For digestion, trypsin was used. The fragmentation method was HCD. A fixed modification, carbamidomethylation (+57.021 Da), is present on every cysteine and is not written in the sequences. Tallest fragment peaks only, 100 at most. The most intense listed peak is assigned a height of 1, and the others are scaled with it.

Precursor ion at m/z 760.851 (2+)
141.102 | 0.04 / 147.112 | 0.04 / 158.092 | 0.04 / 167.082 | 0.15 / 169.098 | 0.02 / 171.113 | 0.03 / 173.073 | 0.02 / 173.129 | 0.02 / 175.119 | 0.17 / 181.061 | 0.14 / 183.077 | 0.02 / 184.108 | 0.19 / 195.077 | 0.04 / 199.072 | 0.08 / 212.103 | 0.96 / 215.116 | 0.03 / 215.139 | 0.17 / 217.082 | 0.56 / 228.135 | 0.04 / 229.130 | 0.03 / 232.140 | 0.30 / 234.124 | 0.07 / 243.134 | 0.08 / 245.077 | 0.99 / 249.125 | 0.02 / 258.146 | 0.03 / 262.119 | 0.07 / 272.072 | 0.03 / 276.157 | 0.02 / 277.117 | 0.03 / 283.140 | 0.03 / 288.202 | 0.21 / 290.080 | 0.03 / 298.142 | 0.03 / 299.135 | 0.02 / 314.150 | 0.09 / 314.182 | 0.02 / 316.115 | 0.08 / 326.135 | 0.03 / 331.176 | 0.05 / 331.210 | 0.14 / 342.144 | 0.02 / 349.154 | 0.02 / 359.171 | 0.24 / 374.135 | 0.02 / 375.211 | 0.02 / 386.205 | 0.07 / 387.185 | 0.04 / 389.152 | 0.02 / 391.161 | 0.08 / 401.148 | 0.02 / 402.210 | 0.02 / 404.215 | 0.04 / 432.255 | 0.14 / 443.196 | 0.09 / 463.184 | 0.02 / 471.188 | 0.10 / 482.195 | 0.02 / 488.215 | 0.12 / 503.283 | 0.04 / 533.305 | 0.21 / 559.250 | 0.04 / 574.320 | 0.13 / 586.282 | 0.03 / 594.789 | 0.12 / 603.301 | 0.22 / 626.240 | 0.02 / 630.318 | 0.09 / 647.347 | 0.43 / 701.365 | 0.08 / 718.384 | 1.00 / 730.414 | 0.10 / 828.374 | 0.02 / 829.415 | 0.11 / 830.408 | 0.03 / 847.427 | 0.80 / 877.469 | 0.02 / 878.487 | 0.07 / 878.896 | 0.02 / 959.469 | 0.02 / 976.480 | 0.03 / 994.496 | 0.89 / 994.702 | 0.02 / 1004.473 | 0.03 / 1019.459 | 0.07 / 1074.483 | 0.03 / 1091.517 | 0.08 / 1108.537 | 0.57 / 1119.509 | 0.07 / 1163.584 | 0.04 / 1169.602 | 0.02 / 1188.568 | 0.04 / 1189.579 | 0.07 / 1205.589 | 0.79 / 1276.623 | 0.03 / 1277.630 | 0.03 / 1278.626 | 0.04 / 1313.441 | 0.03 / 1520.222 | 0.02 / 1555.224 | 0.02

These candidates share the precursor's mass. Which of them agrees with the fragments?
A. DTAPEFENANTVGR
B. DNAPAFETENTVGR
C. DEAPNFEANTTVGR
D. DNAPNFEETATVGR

C
The number of matched b and y ions is 5 for A, 4 for B, 15 for C and 4 for D.

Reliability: 99%
What each peak is: 141.102: AP-CO internal; 158.092: y1-NH3; 169.098: AP internal; 175.119: y1; 184.108: PN-CO internal; 212.103: PN internal; 215.116: y2-NH3; 217.082: a2; 232.140: y2; 234.124: NF-CO internal; 245.077: b2; 249.125: FE-CO internal; 258.146: TVG internal; 262.119: NF internal; 277.117: FE internal; 283.140: APN internal; 298.142: EAP internal; 314.182: y3-NH3; 316.115: b3; 331.210: y3; 359.171: PNF internal; 391.161: NFE internal; 432.255: y4; 488.215: PNFE internal; 533.305: y5; 559.250: PNFEA internal; 594.789: y11-NH3²⁺; 603.301: y11²⁺; 630.318: y6-NH3; 647.347: y6; 718.384: y7; 829.415: y8-H2O; 830.408: y8-NH3; 847.427: y8; 976.480: y9-H2O; 994.496: y9; 1091.517: y10-NH3; 1108.537: y10; 1188.568: y11-NH3; 1205.589: y11; 1276.623: y12; 1277.630: y12 13C; 1278.626: y12 13C2